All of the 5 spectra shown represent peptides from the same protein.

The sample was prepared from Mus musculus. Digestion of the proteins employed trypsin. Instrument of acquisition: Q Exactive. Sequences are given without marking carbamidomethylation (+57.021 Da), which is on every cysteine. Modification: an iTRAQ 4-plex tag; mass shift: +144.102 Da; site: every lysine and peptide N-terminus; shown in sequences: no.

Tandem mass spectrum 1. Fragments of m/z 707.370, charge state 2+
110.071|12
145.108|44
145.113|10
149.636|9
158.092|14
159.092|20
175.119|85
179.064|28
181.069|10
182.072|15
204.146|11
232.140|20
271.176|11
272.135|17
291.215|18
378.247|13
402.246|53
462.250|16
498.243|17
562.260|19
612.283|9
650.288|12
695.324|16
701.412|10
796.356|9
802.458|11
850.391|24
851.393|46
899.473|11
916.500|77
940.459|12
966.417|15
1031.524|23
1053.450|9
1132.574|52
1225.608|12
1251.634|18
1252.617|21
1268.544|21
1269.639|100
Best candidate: HTDNTVQWLR
Assignment confidence: high
Ions assigned: 110.071 = imm H; 145.108 = cleaved tag; 158.092 = y1-NH3; 159.092 = imm W; 175.119 = y1; 271.176 = y2-NH3; 498.243 = b3; 612.283 = b4; 695.324 = b5-H2O; 701.412 = y5; 802.458 = y6; 899.473 = y7-NH3; 916.500 = y7; 940.459 = b7; 1031.524 = y8; 1132.574 = y9

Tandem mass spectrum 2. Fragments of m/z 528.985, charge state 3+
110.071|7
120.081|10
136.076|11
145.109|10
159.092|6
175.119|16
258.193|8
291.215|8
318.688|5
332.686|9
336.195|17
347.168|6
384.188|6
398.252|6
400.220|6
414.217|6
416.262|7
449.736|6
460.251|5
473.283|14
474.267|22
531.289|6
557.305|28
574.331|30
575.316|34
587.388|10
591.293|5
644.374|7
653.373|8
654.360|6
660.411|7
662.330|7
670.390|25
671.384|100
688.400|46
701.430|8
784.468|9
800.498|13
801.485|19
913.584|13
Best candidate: TLDTLLLPTANIR
Assignment confidence: fairly high
Ions assigned: 145.109 = cleaved tag; 175.119 = y1; 336.195 = y6 2+; 384.188 = int(PTAN); 400.220 = int(TANI); 473.283 = y4; 474.267 = b3; 557.305 = b4-H2O; 574.331 = y5; 575.316 = b4; 653.373 = y6-H2O; 654.360 = y6-NH3; 671.384 = y6; 688.400 = b5; 784.468 = y7; 801.485 = b6

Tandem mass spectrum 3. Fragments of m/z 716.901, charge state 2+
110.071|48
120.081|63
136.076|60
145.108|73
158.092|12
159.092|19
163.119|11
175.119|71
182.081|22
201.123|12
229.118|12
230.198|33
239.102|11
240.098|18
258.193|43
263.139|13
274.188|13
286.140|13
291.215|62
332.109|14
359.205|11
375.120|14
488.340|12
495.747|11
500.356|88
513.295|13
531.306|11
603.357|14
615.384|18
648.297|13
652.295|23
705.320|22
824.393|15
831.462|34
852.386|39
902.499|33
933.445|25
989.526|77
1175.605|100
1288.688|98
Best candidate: LWSASEDLLVR
Assignment confidence: high
Ions assigned: 145.108 = cleaved tag; 158.092 = y1-NH3; 159.092 = imm W; 175.119 = y1; 201.123 = int(DL-CO); 229.118 = int(DL); 230.198 = a1; 258.193 = b1; 274.188 = y2; 332.109 = int(SED); 500.356 = y4; 513.295 = b3-H2O; 531.306 = b3; 615.384 = y5; 831.462 = y7; 902.499 = y8; 933.445 = b7; 989.526 = y9; 1175.605 = y10

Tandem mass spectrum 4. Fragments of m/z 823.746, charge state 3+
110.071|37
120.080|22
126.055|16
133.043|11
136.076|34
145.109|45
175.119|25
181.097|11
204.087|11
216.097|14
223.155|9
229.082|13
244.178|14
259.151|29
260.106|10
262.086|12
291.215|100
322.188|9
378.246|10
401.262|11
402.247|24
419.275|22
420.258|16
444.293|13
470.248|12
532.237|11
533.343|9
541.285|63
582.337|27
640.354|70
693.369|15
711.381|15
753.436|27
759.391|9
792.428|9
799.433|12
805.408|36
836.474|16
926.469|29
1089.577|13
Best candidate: NPNAVLTCVDDSLSQEYQK
Assignment confidence: high
Ions assigned: 133.043 = imm C(cam); 136.076 = imm Y; 145.109 = cleaved tag; 216.097 = int(SQ); 259.151 = b1; 260.106 = int(CV); 262.086 = int(TC); 291.215 = y1; 401.262 = y2-H2O; 402.247 = y2-NH3; 419.275 = y2; 470.248 = b3; 541.285 = b4; 582.337 = y3; 640.354 = b5; 693.369 = y4-H2O; 711.381 = y4; 753.436 = b6; 836.474 = b7-H2O; 926.469 = y6

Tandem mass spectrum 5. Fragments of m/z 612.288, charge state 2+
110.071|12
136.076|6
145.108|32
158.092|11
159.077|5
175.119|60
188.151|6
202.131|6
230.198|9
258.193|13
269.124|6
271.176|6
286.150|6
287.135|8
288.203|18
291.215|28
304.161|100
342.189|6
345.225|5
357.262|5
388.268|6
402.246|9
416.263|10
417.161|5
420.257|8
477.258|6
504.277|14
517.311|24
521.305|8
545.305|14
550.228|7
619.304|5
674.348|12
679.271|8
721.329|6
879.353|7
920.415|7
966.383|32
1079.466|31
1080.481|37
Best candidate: LSAEEMDER
Assignment confidence: high
Ions assigned: 145.108 = cleaved tag; 158.092 = y1-NH3; 159.077 = int(SA); 175.119 = y1; 230.198 = a1; 258.193 = b1; 286.150 = y2-H2O; 287.135 = y2-NH3; 304.161 = y2; 345.225 = b2; 388.268 = a3; 416.263 = b3; 417.161 = int(SAEE); 517.311 = a4; 545.305 = b4; 550.228 = y4; 674.348 = b5; 679.271 = y5; 879.353 = y7; 920.415 = b7; 966.383 = y8

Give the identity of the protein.
Ras GTPase-activating-like protein IQGAP2 (Iqgap2, Q3UQ44).